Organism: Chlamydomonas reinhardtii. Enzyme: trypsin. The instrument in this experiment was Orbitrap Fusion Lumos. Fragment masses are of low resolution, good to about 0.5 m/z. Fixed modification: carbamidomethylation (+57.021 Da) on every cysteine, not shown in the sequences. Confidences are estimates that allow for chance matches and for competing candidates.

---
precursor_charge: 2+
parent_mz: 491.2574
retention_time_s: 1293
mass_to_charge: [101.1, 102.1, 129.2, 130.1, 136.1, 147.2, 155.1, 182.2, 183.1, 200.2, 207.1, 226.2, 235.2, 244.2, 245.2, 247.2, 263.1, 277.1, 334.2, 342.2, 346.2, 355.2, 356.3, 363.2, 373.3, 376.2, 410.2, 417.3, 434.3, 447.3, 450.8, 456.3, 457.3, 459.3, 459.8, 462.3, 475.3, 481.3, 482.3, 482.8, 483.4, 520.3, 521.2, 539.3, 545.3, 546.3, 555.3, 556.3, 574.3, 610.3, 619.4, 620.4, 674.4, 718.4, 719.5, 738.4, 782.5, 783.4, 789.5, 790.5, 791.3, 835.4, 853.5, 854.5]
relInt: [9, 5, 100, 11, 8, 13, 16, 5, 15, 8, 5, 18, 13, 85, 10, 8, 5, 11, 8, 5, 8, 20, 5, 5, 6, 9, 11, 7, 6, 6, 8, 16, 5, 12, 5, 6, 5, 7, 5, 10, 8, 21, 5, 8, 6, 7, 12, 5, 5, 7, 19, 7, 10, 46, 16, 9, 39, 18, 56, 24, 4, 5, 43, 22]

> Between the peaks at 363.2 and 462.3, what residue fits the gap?
Subtraction gives 99.1, which matches the residue mass of valine (V) (99.1).

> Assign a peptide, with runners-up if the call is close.
KAYVM(+15.99)EPK
Probability correct: 0.99

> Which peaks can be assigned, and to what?
a(1) (101.1); y(1)-H2O (129.2); Imm-Y (136.1); y(1) (147.2); b(2)-H2O (182.2); b(2)-NH3 (183.1); b(2) (200.2); y(2)-H2O (226.2); y(2) (244.2); b(3)-NH3 (346.2); y(3)-H2O (355.2); b(3) (363.2); y(3) (373.3); a(4) (434.3); b(4) (462.3); y(4) (520.3); y(4) isotope (521.2); y(5) (619.4); y(5) isotope (620.4); b(6) (738.4); y(6) (782.5); y(6) isotope (783.4); y(7) (853.5); y(7) isotope (854.5)

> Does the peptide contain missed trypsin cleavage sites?
The enzyme failed to cut after K1, giving a count of 1.

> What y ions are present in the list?
y1, y2, y3, y4, y5, y6 and y7.